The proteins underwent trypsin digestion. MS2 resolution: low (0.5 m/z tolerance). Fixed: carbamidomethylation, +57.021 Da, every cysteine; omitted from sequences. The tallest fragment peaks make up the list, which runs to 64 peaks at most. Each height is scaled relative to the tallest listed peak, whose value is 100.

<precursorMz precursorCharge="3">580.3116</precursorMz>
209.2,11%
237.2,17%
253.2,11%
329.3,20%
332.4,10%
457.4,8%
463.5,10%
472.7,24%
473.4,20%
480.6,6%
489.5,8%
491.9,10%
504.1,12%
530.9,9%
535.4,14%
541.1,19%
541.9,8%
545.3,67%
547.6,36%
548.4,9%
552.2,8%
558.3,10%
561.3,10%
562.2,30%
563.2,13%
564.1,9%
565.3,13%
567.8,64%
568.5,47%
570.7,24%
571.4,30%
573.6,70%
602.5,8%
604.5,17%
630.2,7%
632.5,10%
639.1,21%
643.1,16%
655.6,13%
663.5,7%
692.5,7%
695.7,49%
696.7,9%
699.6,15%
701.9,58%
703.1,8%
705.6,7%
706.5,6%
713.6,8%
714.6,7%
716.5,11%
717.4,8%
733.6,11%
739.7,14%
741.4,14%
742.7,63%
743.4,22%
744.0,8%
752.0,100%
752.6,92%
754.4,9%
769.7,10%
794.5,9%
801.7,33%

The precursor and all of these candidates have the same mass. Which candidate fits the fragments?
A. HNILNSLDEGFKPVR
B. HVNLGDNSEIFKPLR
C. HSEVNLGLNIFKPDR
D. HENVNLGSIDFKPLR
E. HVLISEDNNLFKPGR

E (HVLISEDNNLFKPGR). b and y ions matched: 6 for A, 4 for B, 1 for C, 4 for D and 16 for E.

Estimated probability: 0.99
Matched peaks:
- 209.2: a2
- 237.2: b2
- 329.3: y3
- 332.4: b3-H2O
- 457.4: y4
- 463.5: b4
- 473.4: y8^2
- 530.9: y9^2
- 568.5: b10^2
- 604.5: y5
- 639.1: y11^2
- 695.7: y12^2
- 752.0: y13^2
- 794.5: b7
- 801.7: y14^2